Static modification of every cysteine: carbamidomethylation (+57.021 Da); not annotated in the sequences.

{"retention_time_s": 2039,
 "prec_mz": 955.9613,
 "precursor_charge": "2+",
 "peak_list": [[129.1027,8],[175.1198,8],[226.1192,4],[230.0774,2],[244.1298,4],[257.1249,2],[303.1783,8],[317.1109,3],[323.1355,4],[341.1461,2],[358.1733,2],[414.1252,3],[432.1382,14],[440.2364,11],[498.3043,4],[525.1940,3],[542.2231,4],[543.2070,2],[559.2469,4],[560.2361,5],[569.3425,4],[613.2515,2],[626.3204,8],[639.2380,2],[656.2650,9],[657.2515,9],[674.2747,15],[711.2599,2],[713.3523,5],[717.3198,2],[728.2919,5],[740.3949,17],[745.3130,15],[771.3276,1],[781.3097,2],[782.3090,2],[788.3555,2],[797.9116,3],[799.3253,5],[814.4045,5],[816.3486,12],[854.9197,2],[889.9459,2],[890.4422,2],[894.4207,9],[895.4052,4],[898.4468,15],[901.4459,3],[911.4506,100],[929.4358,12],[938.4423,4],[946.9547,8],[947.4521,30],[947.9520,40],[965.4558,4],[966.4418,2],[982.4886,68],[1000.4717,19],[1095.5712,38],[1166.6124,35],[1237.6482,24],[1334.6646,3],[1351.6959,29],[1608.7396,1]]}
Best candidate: DSNDKNAALAPTSWHQR
Probability correct: 99%
PTMs: none; Molecular formula: C80H123N27O28; Theoretical neutral mass: 1909.9031 Da; Precursor mass error: +2.6 ppm; Intensity explained: 92%; Backbone bonds with an ion: 15 of 16
Peaks accounted for:
y(1)	175.1198
internal ND	230.0774
internal DK	244.1298
internal NAA	257.1249
y(2)	303.1783
b(3)	317.1109
internal NDK	358.1733
b(4)-H2O	414.1252
b(4)	432.1382
y(3)	440.2364
b(5)-H2O	542.2231
b(5)-NH3	543.2070
b(5)	560.2361
y(4)	626.3204
b(6)-H2O	656.2650
b(6)-NH3	657.2515
b(6)	674.2747
y(5)	713.3523
a(7)	717.3198
b(7)-NH3	728.2919
y(13)++	740.3949
b(7)	745.3130
a(8)	788.3555
y(14)++	797.9116
b(8)-NH3	799.3253
y(6)	814.4045
b(8)	816.3486
y(16)-NH3++	889.9459
y(16)-NH3++ iso1	890.4422
y(7)-NH3	894.4207
y(16)++	898.4468
a(9)	901.4459
y(7)	911.4506
b(9)	929.4358
p-H2O++	946.9547
p-NH3++	947.4521
p-NH3++ iso1	947.9520
y(8)-NH3	965.4558
y(8)	982.4886
b(10)	1000.4717
y(9)	1095.5712
y(10)	1166.6124
y(11)	1237.6482
y(12)-NH3	1334.6646
y(12)	1351.6959
b(15)	1608.7396

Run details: The sample under study is from Homo sapiens. Protease for the digest: trypsin. The fragmentation method was HCD.